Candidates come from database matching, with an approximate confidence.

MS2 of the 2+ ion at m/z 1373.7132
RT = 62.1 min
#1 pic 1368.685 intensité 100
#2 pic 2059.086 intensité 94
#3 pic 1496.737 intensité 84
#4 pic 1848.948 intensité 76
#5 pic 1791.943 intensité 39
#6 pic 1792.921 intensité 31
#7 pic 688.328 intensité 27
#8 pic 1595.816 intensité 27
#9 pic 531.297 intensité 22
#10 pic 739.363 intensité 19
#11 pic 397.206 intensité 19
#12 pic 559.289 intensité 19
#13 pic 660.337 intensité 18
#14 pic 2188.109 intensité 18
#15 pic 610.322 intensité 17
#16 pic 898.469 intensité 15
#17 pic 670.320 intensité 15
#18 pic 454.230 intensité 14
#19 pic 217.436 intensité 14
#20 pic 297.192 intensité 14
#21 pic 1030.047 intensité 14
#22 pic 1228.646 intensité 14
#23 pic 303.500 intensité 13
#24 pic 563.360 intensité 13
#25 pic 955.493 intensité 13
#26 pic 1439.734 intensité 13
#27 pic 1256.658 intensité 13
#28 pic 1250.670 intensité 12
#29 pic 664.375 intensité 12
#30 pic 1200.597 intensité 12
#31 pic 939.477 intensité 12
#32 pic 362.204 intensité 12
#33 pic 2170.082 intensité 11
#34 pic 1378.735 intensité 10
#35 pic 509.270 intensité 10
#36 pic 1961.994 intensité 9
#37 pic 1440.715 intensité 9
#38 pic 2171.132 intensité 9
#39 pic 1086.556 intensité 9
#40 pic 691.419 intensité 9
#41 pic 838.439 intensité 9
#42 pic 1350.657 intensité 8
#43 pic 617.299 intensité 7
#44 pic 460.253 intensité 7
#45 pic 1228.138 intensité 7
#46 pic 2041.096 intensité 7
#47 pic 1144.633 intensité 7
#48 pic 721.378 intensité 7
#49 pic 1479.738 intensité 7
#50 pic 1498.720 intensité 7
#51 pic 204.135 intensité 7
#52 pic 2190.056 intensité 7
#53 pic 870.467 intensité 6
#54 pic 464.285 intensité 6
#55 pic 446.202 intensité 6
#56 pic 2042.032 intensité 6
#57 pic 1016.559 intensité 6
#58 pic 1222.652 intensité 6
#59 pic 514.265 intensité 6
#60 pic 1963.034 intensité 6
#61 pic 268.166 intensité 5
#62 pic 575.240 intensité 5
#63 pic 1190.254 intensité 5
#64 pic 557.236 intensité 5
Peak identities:
204.135  y2+
268.166  PGI internal
362.204  y4+
397.206  PGIE internal
446.202  b5+
464.285  PIGPV internal
509.270  y5+
531.297  a6+
559.289  b6+
610.322  y6+
660.337  a7+
670.320  b7-H2O+
688.328  b7+
739.363  y7+
838.439  y8+
870.467  a9+
898.469  b9+
939.477  y9+
955.493  b10+
1030.047  y21++
1086.556  y10+
1200.597  y11+
1228.138  y25++
1228.646  y25++ isotope
1250.670  b13+
1256.658  y26++
1350.657  y13-H2O+
1368.685  y13+
1378.735  b15+
1439.734  y14+
1479.738  y15-NH3+
1496.737  y15+
1595.816  y16+
1791.943  y18+
1848.948  y19+
1961.994  y20+
2041.096  y21-H2O+
2042.032  y21-NH3+
2059.086  y21+
2170.082  y22-H2O+
2171.132  y22-NH3+
2188.109  y22+
Peptide candidates:
1. AYGPGIEPIGPVVGAPANFTVETFSAGK: confident, 99%
Modified residues: none
Molecular formula: C127H192N30O38
Precursor error: +3.8 ppm
Share of listed intensity explained: 80%
Bonds covered: 21 of 27
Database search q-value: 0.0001
Taxon: Drosophila melanogaster

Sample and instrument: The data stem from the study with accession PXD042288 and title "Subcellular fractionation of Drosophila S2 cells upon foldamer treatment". organism=Drosophila melanogaster. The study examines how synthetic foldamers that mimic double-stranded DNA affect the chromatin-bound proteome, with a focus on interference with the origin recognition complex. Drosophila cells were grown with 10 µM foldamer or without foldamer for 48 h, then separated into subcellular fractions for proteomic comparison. Experimental condition: material: cultured cells; medium: Schneider's Drosophila medium; time: 48 h. The sample was digested using trypsin. The peptide ions were fragmented by HCD; the mass spectrometer was Q Exactive HF.